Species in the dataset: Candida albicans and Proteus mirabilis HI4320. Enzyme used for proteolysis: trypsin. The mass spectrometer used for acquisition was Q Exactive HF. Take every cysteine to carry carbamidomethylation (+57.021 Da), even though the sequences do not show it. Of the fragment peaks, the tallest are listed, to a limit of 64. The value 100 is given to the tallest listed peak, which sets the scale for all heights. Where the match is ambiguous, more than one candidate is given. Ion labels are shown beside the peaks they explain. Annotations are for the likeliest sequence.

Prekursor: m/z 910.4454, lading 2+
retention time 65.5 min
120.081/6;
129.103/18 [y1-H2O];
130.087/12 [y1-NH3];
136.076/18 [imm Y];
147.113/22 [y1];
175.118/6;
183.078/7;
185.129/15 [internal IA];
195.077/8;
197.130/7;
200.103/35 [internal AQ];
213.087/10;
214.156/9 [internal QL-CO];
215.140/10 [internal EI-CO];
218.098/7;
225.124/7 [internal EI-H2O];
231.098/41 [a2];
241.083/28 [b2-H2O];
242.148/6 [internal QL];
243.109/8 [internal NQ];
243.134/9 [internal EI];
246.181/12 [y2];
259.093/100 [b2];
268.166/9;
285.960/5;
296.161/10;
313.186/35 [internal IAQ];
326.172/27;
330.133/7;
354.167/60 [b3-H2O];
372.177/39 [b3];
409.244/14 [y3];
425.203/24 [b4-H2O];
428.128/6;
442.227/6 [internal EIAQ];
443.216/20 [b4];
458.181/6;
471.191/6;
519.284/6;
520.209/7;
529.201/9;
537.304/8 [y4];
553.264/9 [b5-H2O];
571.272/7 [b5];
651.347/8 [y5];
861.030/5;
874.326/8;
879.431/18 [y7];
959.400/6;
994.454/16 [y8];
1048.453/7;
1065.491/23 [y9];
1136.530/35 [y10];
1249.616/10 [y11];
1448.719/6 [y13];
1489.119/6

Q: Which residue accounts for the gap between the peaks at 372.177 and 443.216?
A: They sit 71.039 apart, and that matches alanine (A) (residue mass 71.037).

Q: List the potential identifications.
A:
1) EEIAQLAADNNNQYVK 99%

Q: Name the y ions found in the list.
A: y1, y2, y3, y4, y5, y7, y8, y9, y10, y11 and y13.

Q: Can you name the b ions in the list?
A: b2, b3, b4 and b5.